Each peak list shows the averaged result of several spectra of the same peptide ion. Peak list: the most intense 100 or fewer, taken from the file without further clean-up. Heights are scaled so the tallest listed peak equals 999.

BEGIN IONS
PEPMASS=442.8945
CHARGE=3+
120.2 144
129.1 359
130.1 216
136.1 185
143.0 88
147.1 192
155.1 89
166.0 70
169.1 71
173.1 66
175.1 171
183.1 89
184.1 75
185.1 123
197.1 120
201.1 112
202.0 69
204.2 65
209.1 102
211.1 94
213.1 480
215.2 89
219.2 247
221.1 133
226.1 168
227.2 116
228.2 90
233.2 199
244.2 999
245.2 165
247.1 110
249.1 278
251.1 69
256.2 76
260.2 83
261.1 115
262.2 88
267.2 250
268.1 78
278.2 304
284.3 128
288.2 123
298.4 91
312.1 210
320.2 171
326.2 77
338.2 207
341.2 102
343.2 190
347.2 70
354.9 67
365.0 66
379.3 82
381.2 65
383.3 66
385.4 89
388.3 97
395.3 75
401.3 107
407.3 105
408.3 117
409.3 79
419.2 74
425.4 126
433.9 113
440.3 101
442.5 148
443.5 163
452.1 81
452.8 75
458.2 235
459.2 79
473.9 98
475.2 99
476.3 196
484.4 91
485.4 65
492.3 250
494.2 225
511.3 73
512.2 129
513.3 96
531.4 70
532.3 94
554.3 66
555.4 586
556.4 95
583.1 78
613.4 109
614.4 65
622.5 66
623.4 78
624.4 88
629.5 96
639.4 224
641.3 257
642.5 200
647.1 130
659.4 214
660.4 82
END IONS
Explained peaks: y1 147.1; y2 244.2; y3 343.2; y4 458.2; y5 555.4; y5++ 278.2; y7++ 408.3; b2 267.2; b3 338.2; b4++ 213.1; b5 512.2; y1-H2O 129.1; y4-H2O 440.3; b5-H2O 494.2; F immonium 120.2; y4 isotope 459.2; y5 isotope 556.4
Peptide call: EHASSFLPDVPK
Match probability: 0.99
Modifications: none
Chemical formula: C60H91N15O19
Calculated mass: 1325.6616 Da
Share of listed intensity explained: 33%

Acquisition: Taxon: Zea mays. Fragmentation was done with HCD. Expect fragment mass errors of up to 0.5 m/z.